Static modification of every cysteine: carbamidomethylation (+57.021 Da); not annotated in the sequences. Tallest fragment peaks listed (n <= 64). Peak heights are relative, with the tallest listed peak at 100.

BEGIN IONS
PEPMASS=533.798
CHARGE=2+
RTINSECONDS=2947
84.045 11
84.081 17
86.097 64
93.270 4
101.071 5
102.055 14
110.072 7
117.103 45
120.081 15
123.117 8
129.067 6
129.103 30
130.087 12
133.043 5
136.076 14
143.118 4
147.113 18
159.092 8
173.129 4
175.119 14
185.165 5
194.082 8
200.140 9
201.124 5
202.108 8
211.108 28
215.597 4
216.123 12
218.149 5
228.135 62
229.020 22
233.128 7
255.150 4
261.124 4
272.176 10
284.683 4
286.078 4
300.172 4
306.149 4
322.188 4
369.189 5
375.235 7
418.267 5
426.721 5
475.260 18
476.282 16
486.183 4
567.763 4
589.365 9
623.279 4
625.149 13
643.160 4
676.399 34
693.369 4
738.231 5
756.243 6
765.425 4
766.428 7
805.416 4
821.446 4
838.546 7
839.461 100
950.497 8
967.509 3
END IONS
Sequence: VQYSLTSIR
Probability correct: 99%
Other possibilities: none in contention
Modified residues: none | Formula: C47H79N13O15 | Backbone bonds with an ion: 6 of 8
Interpreted peaks: imm Q-NH3 at 84.045; imm L/I at 86.097; imm Q at 101.071; imm Y at 136.076; internal SL-CO at 173.129; y1 at 175.119; a2 at 200.140; internal SL at 201.124; b2-NH3 at 211.108; b2 at 228.135; y3 at 375.235; y8-H2O++ at 475.260; y4 at 476.282; y5 at 589.365; y6 at 676.399; y7-H2O at 821.446; y7 at 839.461; y8-NH3 at 950.497

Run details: The sample was obtained from Ectocarpus siliculosus. Conditions of this sample: strain: Ec32; material: histones from isolated nuclei; extract: acid-extracted histones, SDS-PAGE gel band, protease digest. Protease for the digest: trypsin. The instrument was Q Exactive HF-X, and the fragmentation method was HCD.